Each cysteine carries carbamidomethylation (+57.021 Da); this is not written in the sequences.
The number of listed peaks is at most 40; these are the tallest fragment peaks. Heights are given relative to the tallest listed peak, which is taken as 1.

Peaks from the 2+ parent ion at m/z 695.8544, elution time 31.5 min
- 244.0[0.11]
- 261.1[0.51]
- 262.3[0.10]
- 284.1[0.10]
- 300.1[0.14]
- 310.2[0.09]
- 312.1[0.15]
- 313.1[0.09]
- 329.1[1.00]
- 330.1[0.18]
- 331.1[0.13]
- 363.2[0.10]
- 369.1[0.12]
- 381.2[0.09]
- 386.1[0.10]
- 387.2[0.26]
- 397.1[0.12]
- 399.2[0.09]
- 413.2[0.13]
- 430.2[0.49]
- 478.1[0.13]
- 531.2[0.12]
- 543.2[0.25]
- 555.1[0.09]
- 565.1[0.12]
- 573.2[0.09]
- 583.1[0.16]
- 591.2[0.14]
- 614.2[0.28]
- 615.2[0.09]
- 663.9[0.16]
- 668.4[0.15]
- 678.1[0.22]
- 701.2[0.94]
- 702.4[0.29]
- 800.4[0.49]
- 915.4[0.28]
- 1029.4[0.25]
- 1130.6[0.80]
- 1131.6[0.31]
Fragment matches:
m/z 329.1: y3 +PGR
m/z 430.2: y4 +T
m/z 543.2: y5 +L
m/z 614.2: y6 +A
m/z 701.2: y7 +S
m/z 800.4: y8 +V
m/z 915.4: y9 +D
m/z 1029.4: y10 +N
m/z 1130.6: y11 +T
m/z 261.1: b2 +LM(+15.99)
m/z 591.2: b5 +TND
m/z 312.1: y3-NH3
m/z 413.2: y4-NH3
m/z 573.2: b5-H2O
m/z 615.2: y6 isotope
m/z 702.4: y7 isotope
m/z 1131.6: y11 isotope
Peptide matches: {"LM(+15.99)TNDVSALTPGR": "99%"}
Mods: oxidation on M2 | Calculated mass: 1389.6922 Da | Mass error: +1.5 ppm | Share of listed intensity explained: 69% | Backbone bonds with an ion: 9 of 12 | Precursor neutral mass: 1389.694 Da | Order not shown by the fragments: L1-M2, P11-R13

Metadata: Source organism: Bacillus subtilis subsp. subtilis NCIB 3610 = ATCC 6051 = DSM 10. Sample details: strain: NCIB 3610; material: pellicle biofilm cells; time: 28 h. Protein cleavage by trypsin. The fragments were produced by HCD. Fragment m/z values are accurate only to about 0.5.